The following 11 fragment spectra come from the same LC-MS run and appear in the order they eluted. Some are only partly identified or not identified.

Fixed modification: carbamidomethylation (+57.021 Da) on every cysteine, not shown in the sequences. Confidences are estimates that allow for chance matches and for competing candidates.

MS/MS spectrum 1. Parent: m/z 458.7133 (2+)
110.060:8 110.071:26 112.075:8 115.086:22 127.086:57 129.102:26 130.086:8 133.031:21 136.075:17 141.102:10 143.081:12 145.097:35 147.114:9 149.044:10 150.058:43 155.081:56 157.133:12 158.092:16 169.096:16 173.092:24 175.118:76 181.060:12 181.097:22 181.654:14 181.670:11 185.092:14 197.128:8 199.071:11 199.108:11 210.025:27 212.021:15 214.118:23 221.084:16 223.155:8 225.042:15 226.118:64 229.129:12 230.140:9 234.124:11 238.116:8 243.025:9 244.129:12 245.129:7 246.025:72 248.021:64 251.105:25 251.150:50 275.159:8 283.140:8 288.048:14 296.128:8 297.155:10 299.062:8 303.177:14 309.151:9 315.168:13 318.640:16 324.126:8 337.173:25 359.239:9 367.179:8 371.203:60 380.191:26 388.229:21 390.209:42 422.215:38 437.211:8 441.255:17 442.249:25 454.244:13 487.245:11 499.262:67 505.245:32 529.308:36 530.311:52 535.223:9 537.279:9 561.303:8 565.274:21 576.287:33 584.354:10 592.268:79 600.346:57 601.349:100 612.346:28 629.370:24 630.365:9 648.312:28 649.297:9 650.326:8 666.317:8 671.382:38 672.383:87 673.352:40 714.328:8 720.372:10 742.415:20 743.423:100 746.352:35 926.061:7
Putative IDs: {"LHEGQTTM": 0.80}
Peak assignments:
251.15: b2
150.06: y1
648.31: b6-H2O
380.19: b3
110.07: imm. H
251.11: y2
565.27: b5
649.30: b6-NH3
537.28: a5
666.32: b6
437.21: b4
223.16: a2
283.14: b5++

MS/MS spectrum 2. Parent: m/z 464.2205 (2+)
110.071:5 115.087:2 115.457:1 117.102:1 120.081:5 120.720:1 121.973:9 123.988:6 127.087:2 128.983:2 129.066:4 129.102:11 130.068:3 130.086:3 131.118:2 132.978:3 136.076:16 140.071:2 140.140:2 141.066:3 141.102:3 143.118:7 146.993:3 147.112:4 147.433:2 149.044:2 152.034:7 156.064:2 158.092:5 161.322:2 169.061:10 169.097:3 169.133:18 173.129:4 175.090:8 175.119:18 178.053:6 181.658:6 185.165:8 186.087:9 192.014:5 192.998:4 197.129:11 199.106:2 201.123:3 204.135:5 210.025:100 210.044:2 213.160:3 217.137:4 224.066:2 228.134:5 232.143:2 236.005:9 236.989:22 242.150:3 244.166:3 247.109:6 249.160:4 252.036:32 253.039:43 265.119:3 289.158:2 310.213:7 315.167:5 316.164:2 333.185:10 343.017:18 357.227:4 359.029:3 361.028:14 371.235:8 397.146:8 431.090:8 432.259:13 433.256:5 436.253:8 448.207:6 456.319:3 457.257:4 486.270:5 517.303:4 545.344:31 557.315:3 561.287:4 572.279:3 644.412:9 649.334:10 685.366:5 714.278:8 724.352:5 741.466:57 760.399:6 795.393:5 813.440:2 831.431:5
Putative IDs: {"MAYIDEGK at M+1": 0.90}
Peak assignments:
136.08: imm. Y
129.10: y1-H2O
175.09: a2
448.21: y4
204.14: y2
795.39: y7
724.35: y6
315.17: y3-H2O
147.11: y1
561.29: y5
130.09: y1-NH3

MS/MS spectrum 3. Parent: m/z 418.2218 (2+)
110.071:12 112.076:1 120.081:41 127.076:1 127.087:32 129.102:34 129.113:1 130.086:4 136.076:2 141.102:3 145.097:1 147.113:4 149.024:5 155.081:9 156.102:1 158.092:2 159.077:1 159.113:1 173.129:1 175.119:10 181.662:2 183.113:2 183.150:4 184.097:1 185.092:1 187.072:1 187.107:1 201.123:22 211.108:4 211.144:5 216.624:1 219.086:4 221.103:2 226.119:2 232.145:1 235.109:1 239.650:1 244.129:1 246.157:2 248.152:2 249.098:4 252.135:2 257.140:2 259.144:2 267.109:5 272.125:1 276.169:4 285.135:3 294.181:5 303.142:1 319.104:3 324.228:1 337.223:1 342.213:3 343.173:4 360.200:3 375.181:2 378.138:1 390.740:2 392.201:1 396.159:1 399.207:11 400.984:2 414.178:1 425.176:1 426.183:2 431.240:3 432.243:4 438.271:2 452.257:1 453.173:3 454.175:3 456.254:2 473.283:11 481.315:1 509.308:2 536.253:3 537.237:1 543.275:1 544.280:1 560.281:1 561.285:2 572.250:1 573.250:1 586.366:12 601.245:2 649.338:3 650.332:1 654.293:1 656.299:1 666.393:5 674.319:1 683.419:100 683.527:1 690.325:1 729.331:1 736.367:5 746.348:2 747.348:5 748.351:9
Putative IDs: {"VSLMETR": 0.85}
Peak assignments:
175.12: y1
736.37: y6
276.17: y2
649.34: y5
431.24: b4
536.25: y4
158.09: y1-NH3
259.14: y2-NH3
187.11: b2
129.11: imm. R
159.11: a2
560.28: b5

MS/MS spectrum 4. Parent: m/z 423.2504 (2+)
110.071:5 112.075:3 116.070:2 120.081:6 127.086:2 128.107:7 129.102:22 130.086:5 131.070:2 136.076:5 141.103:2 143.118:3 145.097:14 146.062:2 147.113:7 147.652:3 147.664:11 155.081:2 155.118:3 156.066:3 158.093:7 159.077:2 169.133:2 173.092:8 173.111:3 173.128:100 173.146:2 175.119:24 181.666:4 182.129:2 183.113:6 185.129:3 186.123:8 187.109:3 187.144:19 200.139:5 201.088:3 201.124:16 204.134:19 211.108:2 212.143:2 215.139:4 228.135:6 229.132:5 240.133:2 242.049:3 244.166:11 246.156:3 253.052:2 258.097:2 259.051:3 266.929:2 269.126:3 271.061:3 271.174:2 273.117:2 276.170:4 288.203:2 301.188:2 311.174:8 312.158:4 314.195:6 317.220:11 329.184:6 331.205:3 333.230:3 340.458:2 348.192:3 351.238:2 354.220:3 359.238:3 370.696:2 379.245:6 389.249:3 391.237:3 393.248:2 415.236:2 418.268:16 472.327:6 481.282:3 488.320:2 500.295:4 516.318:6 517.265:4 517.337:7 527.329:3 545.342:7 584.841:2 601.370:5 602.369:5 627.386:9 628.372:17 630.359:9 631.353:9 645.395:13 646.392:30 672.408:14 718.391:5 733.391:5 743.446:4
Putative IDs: {"TAAEILAR at M+1": 0.90}
Peak assignments:
175.12: y1
145.10: a2
672.41: y6
173.09: b2
158.09: y1-NH3
472.33: y4
602.37: y5 isotope
601.37: y5
229.13: y2-NH3
743.45: y7
246.16: y2
359.24: y3
155.08: b2-H2O
301.19: y5++

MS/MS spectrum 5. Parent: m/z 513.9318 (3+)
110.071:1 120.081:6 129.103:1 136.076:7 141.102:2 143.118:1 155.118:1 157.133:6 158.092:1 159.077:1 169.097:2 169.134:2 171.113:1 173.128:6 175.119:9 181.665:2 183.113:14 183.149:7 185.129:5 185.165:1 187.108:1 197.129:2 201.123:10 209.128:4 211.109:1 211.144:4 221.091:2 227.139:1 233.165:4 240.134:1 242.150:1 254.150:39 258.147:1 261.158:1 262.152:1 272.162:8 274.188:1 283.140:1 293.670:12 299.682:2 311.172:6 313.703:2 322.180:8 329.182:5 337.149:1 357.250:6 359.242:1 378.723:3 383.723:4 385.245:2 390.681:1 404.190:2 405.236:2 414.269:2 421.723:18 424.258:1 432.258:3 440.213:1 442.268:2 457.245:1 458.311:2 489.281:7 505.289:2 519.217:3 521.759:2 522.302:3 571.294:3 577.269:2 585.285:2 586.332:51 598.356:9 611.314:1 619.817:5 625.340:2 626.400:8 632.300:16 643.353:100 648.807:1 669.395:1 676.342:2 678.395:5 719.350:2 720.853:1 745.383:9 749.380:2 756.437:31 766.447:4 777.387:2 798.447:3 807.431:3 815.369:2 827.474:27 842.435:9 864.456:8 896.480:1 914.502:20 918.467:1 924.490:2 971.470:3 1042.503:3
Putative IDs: {"VSNPVAGHTVWTDR at M+1": 0.90}
Peak assignments:
175.12: y1
619.82: y11++
1042.50: y9
571.29: y10++
971.47: y8
577.27: y4
625.34: b7
169.10: b2-H2O
676.34: y5
521.76: y9++
777.39: y6
158.09: y1-NH3
187.11: b2
110.07: imm. H
283.14: b3-H2O
611.31: y11-NH3++

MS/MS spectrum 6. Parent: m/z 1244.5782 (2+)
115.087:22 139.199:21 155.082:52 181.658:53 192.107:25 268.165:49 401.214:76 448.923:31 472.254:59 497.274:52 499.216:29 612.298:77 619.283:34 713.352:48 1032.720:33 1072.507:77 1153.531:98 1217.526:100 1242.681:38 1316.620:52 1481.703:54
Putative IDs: {"AASDPGLTQTGTAVGTYNYM[Oxidation]APER at M+1": 0.90}
Peak assignments:
1217.53: y10
1153.53: b13-H2O
612.30: b7
401.21: y3
472.25: y4
1481.70: y14-CH4SO
1316.62: y11
497.27: int PGLTQ
155.08: int PG
268.17: int PGL
713.35: b8
619.28: y5
499.22: b6
115.09: a2

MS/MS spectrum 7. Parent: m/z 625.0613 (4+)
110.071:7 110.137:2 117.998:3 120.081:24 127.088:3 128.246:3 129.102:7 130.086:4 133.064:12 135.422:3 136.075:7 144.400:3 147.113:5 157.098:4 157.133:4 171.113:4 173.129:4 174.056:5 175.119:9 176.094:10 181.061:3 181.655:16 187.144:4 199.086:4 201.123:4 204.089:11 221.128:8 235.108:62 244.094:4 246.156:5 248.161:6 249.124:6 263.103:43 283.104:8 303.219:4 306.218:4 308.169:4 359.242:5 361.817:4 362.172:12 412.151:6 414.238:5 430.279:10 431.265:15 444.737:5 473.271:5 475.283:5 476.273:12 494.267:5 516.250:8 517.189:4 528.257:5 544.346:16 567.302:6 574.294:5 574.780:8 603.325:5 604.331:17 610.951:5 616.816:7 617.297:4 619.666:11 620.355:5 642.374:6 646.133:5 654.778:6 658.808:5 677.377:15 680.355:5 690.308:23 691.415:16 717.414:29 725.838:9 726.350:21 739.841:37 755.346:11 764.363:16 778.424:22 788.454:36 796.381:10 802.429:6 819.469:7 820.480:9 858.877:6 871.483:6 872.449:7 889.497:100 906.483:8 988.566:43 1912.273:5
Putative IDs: {"AVHLKDDGM[Oxidation]HGSDVIQTGW[Trp->Kynurenin]ALAR": 0.90}
Peak assignments:
739.84: b14++
690.31: b13++
778.42: y7
677.38: y6
430.28: y4
796.38: b15++
175.12: y1
906.48: y8
110.07: imm. H
603.33: y5-NH3
444.74: y8-H2O++
620.36: y5
680.36: y13-H2O++
359.24: y3
246.16: y2
308.17: b3
171.11: b2

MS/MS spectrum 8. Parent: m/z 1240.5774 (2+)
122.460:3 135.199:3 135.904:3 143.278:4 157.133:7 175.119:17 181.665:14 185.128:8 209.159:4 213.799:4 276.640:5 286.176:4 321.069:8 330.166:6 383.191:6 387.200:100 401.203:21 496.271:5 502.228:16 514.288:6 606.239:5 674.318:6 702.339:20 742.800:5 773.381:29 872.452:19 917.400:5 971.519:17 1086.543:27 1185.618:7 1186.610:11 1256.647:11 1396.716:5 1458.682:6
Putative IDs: {"ALTDICCTSSNAVDVVASIDPDR at M+1": 0.99}
Peak assignments:
387.20: y3
773.38: y7
1086.54: y10
401.20: b4
702.34: y6
872.45: y8
971.52: y9
175.12: y1
502.23: y4
1256.65: y12
185.13: b2
321.07: int CC
157.13: a2
1185.62: y11
514.29: b5
383.19: b4-H2O
330.17: int LTD
674.32: b6
496.27: b5-H2O
286.18: b3

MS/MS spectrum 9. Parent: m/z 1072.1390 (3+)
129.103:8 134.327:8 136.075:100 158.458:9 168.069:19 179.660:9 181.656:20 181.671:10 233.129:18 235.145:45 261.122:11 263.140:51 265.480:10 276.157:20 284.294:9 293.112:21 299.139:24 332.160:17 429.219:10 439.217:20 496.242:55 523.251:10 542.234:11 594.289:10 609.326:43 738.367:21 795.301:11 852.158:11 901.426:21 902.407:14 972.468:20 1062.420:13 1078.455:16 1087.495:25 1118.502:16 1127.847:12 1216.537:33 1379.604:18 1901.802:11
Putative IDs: {"VYYPAPYMTNDNLEYYEDAYEIGYEK at M+1": 0.98}
Peak assignments:
136.08: imm. Y
496.24: y4
263.14: b2
235.15: a2
609.33: y5
1216.54: y10
1087.50: y9
901.43: y7
293.11: int EY
738.37: y6
972.47: y8
276.16: y2
439.22: y3
1379.60: y11
233.13: int YP-CO
332.16: int YPA
261.12: int YP
594.29: b5
523.25: b4
129.10: y1-H2O

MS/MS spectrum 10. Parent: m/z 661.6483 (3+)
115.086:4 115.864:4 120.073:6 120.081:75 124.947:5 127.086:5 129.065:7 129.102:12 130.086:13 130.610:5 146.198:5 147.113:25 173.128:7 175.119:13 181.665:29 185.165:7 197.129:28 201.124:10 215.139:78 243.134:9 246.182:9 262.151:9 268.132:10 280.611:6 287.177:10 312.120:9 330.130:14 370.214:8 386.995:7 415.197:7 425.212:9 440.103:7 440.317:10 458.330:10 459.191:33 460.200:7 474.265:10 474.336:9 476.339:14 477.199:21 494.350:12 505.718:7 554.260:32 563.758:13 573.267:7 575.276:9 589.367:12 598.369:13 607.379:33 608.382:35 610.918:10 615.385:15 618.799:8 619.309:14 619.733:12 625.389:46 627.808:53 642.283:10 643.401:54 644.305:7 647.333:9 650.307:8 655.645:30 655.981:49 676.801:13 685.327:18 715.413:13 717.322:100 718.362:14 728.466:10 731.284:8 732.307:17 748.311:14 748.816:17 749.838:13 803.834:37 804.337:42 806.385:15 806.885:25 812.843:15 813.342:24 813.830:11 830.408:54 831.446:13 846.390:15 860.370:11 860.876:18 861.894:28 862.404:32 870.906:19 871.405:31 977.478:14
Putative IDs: {"EIELEDPFEDLGAQLVK with a calcium ion in place of two protons (+37.947 Da) (unlocalised)": 0.90}
Peak assignments:
215.14: a2
120.08: imm. F
627.81: y11++
655.98: parent-NH3+++
862.40: y15-NH3++
871.41: y15++ isotope
655.65: parent-H2O+++
861.89: y15-H2O++
147.11: y1
806.89: y14++ isotope
870.91: y15++
685.33: y12++
615.39: y6
806.39: y14++
130.09: y1-NH3
749.84: y13++
676.80: y12-NH3++
129.10: y1-H2O
728.47: y7
246.18: y2
243.13: b2
618.80: y11-H2O++

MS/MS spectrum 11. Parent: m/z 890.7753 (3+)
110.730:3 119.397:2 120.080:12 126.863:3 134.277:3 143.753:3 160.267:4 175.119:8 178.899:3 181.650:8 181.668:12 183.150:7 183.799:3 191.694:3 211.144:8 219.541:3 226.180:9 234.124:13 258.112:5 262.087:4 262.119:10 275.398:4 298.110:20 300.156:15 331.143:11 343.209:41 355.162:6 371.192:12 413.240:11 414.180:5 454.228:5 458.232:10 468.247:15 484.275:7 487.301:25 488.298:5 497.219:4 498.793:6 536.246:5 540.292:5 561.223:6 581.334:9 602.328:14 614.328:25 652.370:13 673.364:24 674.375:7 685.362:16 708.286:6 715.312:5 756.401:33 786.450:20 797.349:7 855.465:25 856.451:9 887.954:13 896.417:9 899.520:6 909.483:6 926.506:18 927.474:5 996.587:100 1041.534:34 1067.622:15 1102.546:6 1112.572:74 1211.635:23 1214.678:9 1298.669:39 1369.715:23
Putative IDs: {"NFSYGLDVPAMGGM[Oxidation]FAPLIADGALAR": 0.45, "NFSYGLDVPAM[Oxidation]GGMFAPLIADGALAR": 0.40}
These differ only in where the modification sits.
Peak assignments, taking the likeliest candidate:
996.59: y10
487.30: y5
673.36: y7
786.45: y8
300.16: int IAD
1067.62: y11
602.33: y6
887.95: y18++
234.12: a2
120.08: imm. F
331.14: b3-H2O
413.24: int LIAD
262.12: b2
1214.68: y12
896.42: b8
175.12: y1
797.35: b7
498.79: y10++
414.18: int PAMGG
262.09: int GGM[Oxidation]

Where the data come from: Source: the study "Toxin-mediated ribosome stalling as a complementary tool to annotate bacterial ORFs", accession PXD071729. The biological source of the sample is Mycobacterium tuberculosis H37Rv. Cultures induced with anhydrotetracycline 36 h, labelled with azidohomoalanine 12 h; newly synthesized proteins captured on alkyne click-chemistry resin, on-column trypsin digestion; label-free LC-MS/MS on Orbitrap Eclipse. The enzyme used for digestion was trypsin. The experiment used Orbitrap Eclipse as its mass spectrometer.